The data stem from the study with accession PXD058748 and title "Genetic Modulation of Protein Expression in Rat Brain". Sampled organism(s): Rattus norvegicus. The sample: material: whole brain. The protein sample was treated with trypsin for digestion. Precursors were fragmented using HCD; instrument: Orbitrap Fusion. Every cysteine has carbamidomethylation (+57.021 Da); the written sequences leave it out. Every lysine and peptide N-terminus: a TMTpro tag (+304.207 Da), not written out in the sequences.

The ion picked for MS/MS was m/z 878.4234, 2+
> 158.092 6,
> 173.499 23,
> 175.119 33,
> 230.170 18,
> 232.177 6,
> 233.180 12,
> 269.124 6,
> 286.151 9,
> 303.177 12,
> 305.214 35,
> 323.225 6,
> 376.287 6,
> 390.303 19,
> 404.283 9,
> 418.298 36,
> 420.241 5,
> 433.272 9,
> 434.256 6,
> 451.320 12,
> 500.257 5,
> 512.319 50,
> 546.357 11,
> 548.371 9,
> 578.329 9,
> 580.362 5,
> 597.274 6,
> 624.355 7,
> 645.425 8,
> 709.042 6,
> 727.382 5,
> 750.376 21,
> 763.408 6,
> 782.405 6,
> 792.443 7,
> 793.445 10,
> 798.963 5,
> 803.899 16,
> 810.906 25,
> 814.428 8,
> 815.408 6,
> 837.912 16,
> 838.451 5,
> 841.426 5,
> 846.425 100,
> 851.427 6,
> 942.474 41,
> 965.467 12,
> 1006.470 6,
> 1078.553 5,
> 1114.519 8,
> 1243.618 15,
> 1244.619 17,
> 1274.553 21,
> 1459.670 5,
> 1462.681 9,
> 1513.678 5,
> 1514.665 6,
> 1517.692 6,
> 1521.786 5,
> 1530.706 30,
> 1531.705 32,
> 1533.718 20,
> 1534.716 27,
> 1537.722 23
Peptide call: LCGDTNLNNM[Oxidation]QR (firm)
Mods: oxidation on M10 | Formula: C63[13C]7H119N21[15N]2O25S2 | Calculated mass: 1754.8364 Da | Explained intensity: 43% | Backbone bonds with an ion: 8 of 11
Identified fragments: 158.092 (y1-NH3), 175.119 (y1), 286.151 (y2-NH3), 303.177 (y2), 305.214 (intact tag), 390.303 (a1), 418.298 (b1), 500.257 (y4-CH4SO), 578.329 (b2), 727.382 (y6-CH4SO), 750.376 (b4), 841.426 (y7-CH4SO), 846.425 (precursor-CH4SO++), 851.427 (b5), 942.474 (y8-CH4SO), 965.467 (b6), 1006.470 (y8), 1078.553 (b7), 1114.519 (y10-CH4SO), 1274.553 (y11-CH4SO)